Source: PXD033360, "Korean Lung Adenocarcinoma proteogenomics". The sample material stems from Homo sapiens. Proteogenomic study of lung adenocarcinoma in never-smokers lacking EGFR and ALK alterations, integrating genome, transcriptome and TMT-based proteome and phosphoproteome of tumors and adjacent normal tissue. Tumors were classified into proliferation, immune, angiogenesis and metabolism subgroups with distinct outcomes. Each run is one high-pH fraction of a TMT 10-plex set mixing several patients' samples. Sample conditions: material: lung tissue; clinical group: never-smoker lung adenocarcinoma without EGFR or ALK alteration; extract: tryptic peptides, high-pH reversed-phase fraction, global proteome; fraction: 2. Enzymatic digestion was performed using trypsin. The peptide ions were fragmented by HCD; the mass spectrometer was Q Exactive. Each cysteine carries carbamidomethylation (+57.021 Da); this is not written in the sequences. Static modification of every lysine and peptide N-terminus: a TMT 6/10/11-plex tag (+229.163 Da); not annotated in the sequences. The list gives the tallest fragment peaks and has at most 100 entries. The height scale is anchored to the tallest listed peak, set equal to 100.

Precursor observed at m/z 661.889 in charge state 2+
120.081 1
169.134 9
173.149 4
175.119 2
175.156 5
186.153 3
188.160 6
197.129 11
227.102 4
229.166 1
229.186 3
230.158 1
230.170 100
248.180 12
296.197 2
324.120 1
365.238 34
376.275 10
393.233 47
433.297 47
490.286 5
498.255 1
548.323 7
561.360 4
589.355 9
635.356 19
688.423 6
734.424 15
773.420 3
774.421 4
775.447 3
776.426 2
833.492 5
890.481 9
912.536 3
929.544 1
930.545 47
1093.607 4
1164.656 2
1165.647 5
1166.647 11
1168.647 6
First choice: YPVVSDGK [confident, 99%]
Elemental formula: C55[13C]8H101N11[15N]2O17; Calculated mass: 1321.7647 Da; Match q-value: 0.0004; Protein match: Procollagen-lysine,2-oxoglutarate 5-dioxygenase 1 (PLOD1, Q02809); Position in protein: 142-149; Protein's organism: Homo sapiens; Precursor neutral mass: 1321.763 Da
Explained peaks: 169.134 [internal-PV-CO], 197.129 [internal-PV], 230.170 [whole tag], 296.197 [internal-PVV], 365.238 [a1], 376.275 [y1], 393.233 [b1], 433.297 [y2], 490.286 [b2], 498.255 [internal-PVVSD], 548.323 [y3], 561.360 [a3], 589.355 [b3], 635.356 [y4], 688.423 [b4], 734.424 [y5], 775.447 [b5], 833.492 [y6], 890.481 [b6], 912.536 [y7-H2O], 930.545 [y7]